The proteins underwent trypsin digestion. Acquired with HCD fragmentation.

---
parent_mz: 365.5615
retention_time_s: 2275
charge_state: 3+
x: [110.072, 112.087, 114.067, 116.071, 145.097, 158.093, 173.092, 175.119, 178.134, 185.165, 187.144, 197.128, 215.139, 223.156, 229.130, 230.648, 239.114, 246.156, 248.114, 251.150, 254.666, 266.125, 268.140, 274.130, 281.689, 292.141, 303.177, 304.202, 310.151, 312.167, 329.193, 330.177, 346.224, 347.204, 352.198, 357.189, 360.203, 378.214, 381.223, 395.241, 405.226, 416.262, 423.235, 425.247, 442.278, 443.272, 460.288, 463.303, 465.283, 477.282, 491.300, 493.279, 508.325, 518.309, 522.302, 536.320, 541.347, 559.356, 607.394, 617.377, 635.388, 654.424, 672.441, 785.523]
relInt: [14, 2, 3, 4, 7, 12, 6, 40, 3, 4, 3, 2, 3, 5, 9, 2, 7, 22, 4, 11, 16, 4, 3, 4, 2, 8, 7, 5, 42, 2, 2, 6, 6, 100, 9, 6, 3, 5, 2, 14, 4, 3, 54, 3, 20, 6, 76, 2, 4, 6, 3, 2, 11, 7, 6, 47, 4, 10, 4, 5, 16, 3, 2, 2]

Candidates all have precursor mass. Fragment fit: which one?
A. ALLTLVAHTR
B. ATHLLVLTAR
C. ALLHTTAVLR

Option B.

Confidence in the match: 99%
Explained peaks: 110.072 -> H immonium | 112.087 -> R-NH3 immonium | 145.097 -> a2 | 158.093 -> y1-NH3 | 173.092 -> b2 | 175.119 -> y1 | 187.144 -> int LT-CO | 197.128 -> int LT-H2O | 215.139 -> int LT | 223.156 -> int HL-CO | 229.130 -> y2-NH3 | 230.648 -> y4++ | 239.114 -> int TH | 246.156 -> y2 | 251.150 -> int HL | 292.141 -> b3-H2O | 310.151 -> b3 | 329.193 -> y3-H2O | 330.177 -> y3-NH3 | 347.204 -> y3 | 352.198 -> int THL | 395.241 -> a4 | 405.226 -> b4-H2O | 416.262 -> b8-H2O++ | 423.235 -> b4 | 442.278 -> y4-H2O | 460.288 -> y4 | 463.303 -> int HLLV | 465.283 -> int THLL | 508.325 -> a5 | 518.309 -> b5-H2O | 536.320 -> b5 | 541.347 -> y5-H2O | 559.356 -> y5 | 607.394 -> a6 | 617.377 -> b6-H2O | 635.388 -> b6 | 654.424 -> y6-H2O | 672.441 -> y6 | 785.523 -> y7